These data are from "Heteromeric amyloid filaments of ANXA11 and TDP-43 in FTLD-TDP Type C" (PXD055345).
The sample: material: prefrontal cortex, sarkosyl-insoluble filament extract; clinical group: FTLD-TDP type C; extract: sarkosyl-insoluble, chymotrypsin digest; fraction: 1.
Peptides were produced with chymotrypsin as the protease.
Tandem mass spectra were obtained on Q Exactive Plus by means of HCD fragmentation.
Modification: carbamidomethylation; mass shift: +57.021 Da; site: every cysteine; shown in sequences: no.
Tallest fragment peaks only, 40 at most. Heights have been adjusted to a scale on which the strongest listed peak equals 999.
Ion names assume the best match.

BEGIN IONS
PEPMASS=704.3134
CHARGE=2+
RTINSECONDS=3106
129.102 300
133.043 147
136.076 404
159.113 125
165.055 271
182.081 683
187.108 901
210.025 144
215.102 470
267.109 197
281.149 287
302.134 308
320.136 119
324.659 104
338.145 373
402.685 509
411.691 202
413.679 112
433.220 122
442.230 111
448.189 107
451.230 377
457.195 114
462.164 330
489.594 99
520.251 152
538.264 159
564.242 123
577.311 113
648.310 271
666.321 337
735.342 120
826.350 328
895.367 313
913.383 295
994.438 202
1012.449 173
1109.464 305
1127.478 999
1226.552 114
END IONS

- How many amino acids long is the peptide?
  12 residues.

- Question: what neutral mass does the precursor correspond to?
  Multiplying (m/z − 1.00728) by 2 gives a neutral mass of 1406.612 Da.

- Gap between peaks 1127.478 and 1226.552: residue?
  A difference of 99.074 is observed; it matches valine (V), residue mass 99.068.

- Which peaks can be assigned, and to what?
  133.04 → Imm-C(cam)
136.08 → Imm-Y
159.11 → SV-CO internal
182.08 → y1
187.11 → SV internal
215.10 → VD internal
267.11 → b2
281.15 → y2
302.13 → SVD internal
320.14 → b3-H2O
324.66 → b6-H2O^2
338.15 → b3
413.68 → b7^2
433.22 → b4-H2O
448.19 → b8-H2O^2
451.23 → b4
457.20 → b8^2
462.16 → CSVD internal
520.25 → b5-H2O
538.26 → b5
564.24 → b10^2
648.31 → b6-H2O
666.32 → b6
826.35 → b7
895.37 → b8-H2O
913.38 → b8
994.44 → b9-H2O
1012.45 → b9
1109.46 → b10-H2O
1127.48 → b10
1226.55 → b11

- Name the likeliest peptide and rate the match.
  EHALSQCSVDVY
Chance of being right: 0.99
Next best: nothing close

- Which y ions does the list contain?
  y1 and y2.

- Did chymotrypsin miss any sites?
  Cleavage did not occur after L4; the total is 1.

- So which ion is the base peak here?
  The ion b10 accounts for m/z 1127.478: the first 10 residues (EHALSQCSVD), charge 1+.